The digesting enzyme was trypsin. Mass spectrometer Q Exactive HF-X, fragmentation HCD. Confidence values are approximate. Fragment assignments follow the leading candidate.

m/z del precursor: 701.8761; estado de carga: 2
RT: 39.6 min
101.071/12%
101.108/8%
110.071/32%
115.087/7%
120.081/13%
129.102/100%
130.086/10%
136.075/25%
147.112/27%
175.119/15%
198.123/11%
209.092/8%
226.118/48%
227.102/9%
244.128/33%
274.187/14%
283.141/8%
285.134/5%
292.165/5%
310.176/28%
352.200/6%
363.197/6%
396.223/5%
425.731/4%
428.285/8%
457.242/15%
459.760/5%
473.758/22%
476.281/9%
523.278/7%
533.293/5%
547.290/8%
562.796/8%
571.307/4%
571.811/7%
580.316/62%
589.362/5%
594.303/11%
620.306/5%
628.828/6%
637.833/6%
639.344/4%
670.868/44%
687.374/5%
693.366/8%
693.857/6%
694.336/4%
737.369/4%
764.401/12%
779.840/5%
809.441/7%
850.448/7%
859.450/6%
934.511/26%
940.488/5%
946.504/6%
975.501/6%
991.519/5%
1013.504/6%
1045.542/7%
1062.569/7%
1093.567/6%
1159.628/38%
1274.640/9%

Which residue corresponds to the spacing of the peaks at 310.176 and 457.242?
Spacing 147.066 -> phenylalanine (F), residue mass 147.068.

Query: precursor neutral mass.
Mass (neutral) 1401.738 Da, computed as (m/z − 1.00728) × 2.

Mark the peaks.
mz,ion
147.112,y1
310.176,y2
457.242,y3
594.303,y4
764.401,y6
934.511,y8
1062.569,y9
1159.628,y10
580.316,y10^2
1274.640,y11
637.833,y11^2
244.128,b2
639.344,b6
809.441,b8
946.504,b9
473.758,b9^2
1093.567,b10
547.290,b10^2
628.828,b11^2
129.102,y1-H2O
130.086,y1-NH3
292.165,y2-H2O
1045.542,y9-NH3
523.278,y9-NH3^2
571.811,y10-NH3^2
226.118,b2-H2O
227.102,b2-NH3
396.223,b8-H2O^2
620.306,b11-NH3^2
101.108,a1
693.366,precursor-NH3^2
283.141,PQG internal
285.134,HF internal
101.071,immonium Q
110.071,immonium H
120.081,immonium F
136.075,immonium Y

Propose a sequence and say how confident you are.
#1 KDPQGLGLHFYK [0.99]

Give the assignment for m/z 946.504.
The ion b9 accounts for m/z 946.504: the first 9 residues (KDPQGLGLH), charge 1+.